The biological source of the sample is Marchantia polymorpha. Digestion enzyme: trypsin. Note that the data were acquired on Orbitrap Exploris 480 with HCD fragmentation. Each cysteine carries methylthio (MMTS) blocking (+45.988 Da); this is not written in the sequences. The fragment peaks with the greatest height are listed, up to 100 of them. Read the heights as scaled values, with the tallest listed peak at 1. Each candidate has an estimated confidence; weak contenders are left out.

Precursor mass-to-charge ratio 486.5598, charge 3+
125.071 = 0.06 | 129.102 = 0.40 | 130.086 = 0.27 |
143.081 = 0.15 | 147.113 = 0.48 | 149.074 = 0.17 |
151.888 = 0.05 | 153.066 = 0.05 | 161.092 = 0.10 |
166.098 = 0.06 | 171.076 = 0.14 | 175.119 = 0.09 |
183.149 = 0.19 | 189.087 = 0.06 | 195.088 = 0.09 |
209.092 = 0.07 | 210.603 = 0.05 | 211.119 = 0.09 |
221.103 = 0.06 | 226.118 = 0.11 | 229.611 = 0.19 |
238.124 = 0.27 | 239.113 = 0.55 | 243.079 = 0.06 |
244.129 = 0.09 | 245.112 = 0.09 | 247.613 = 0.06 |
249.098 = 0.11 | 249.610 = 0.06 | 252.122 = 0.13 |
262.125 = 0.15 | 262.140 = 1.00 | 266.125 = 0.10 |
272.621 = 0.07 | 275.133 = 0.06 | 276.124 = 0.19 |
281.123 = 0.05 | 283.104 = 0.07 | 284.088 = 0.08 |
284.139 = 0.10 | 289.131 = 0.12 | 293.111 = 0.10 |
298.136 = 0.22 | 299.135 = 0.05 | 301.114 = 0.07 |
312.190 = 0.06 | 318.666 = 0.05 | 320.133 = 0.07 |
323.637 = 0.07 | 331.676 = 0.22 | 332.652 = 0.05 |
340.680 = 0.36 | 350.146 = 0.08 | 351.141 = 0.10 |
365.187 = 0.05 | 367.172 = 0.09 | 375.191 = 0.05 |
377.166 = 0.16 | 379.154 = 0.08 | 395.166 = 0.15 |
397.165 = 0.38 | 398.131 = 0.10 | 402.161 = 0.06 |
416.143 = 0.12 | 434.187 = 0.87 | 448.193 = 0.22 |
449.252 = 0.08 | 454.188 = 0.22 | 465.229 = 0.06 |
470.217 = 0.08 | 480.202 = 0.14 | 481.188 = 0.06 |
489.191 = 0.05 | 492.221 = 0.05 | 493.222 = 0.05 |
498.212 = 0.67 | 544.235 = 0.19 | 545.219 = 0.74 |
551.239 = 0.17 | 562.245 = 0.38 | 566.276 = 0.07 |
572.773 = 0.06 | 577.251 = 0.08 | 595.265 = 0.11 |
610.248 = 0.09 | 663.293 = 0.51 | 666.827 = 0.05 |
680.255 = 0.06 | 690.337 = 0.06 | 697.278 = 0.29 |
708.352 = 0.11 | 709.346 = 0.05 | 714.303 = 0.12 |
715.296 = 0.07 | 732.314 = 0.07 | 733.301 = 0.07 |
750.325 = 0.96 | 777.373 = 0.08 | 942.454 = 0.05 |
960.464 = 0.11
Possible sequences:
- MQHTPLSTQGDDK	0.99
PTMs: none | Molecular formula: C59H96N18O23S | Calculated mass: 1456.6616 Da | Backbone bonds with an ion: 10 of 12 | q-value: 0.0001 | Observed mass: 1456.658 Da | Stretches of unproven order: M1-H3
Assignments: y1-H2O 129.10 | y1-NH3 130.09 | y1 147.11 | y3++ 189.09 | internal HT-CO 211.12 | internal HT-H2O 221.10 | internal HT 239.11 | b2-NH3 243.08 | y2-H2O 244.13 | y2-NH3 245.11 | b4++ 249.61 | y2 262.14 | internal QH 266.13 | y5-H2O++ 272.62 | b5-H2O++ 289.13 | b5++ 298.14 | internal QGD 301.11 | internal TPL 312.19 | y6-NH3++ 323.64 | internal QHT 367.17 | y3 377.17 | b3-H2O 379.15 | b3 397.17 | internal TQGD 402.16 | internal QGDD 416.14 | y4 434.19 | internal HTPL 449.25 | a4 470.22 | b4-H2O 480.20 | b4-NH3 481.19 | b4 498.21 | y5-H2O 544.24 | y5-NH3 545.22 | y5 562.25 | b5-H2O 577.25 | b5 595.27 | y6 663.29 | b6-H2O 690.34 | b6 708.35 | y7-H2O 732.31 | y7-NH3 733.30 | y7 750.33 | b7-H2O 777.37 | y9-H2O 942.45 | y9 960.46